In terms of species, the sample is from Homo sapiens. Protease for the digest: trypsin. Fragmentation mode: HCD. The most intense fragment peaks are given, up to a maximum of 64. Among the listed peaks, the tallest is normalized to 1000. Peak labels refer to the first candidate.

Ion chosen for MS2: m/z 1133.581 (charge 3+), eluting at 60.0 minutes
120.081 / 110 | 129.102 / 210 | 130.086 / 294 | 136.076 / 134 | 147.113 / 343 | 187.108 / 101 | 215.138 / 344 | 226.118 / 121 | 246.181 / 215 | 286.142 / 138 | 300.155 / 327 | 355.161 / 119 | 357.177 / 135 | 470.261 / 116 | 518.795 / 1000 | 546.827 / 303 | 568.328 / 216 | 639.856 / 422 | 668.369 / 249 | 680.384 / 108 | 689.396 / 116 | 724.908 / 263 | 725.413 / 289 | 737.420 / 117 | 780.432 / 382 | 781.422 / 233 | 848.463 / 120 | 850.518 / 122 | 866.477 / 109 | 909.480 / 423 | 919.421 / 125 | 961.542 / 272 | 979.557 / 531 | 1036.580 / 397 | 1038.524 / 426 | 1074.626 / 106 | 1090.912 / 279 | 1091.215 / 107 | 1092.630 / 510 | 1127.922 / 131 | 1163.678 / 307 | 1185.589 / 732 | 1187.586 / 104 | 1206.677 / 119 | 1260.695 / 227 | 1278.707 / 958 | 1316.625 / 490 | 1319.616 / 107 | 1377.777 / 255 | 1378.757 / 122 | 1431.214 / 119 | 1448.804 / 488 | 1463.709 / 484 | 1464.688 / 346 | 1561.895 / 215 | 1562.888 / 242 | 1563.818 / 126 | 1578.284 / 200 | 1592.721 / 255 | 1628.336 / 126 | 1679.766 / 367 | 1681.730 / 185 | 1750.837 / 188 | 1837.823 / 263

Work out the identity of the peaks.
{"y1 +K": 147.113, "y2 +V": 246.181, "y6": 780.432, "y7 +E": 909.480, "y8 +E": 1038.524, "y9 +F": 1185.589, "y10 +M": 1316.625, "y11 +F": 1463.709, "y12 +E": 1592.721, "y13 +S": 1679.766, "y14 +A": 1750.837, "y15 +S": 1837.823, "y15++": 919.421, "b7": 866.477, "b8 +L": 979.557, "b9 +I": 1092.630, "b9++": 546.827, "b10 +A": 1163.678, "b11 +D": 1278.707, "b11++": 639.856, "b12 +V": 1377.777, "b12++": 689.396, "b13 +A": 1448.804, "b13++": 724.908, "b14 +I": 1561.895, "y1-H2O": 129.102, "y1-NH3": 130.086, "b7-H2O": 848.463, "b8-H2O": 961.542, "b9-H2O": 1074.626, "b11-H2O": 1260.695, "b12-H2O++": 680.384, "a2": 215.138, "p-NH3+++": 1127.922, "int PQ": 226.118, "int ADV": 286.142, "int IAD": 300.155, "int PQE": 355.161, "int ADVA": 357.177, "immonium F": 120.081, "immonium Y": 136.076, "b13++ iso1": 725.413, "b14 iso1": 1562.888}

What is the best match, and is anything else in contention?
ELPQERLLIADVAISASEFMFEETRNYVK
Confidence: 99%